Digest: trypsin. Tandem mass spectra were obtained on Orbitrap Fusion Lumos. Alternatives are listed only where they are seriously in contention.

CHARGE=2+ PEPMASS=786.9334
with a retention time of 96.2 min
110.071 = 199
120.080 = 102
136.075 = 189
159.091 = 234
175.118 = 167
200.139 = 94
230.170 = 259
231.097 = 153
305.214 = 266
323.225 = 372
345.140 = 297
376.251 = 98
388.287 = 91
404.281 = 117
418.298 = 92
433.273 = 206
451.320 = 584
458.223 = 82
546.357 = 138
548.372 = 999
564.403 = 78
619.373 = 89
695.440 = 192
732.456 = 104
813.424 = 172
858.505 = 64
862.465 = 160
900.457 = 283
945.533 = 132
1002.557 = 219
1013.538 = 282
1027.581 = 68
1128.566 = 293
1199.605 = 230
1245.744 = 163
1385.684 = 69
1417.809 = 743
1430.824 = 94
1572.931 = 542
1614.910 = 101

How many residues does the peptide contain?
It has 11 residues.

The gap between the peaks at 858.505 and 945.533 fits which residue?
The observed gap, 87.028, agrees with the residue mass of serine (S), 87.032.

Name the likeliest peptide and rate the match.
TENLLGSYFPK[TMTpro] (99%)

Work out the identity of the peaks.
120.080 -> F immonium, 136.075 -> Y immonium, 231.097 -> b2, 305.214 -> tag ion, 345.140 -> b3, 451.320 -> y1, 458.223 -> b4, 548.372 -> y2, 695.440 -> y3, 858.505 -> y4, 945.533 -> y5, 1002.557 -> y6

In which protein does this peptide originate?
Proteasome activator complex subunit 1 (Psme1, P97371), residues 25 to 35.

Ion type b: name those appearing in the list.
b2, b3 and b4.

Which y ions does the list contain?
y1, y2, y3, y4, y5 and y6.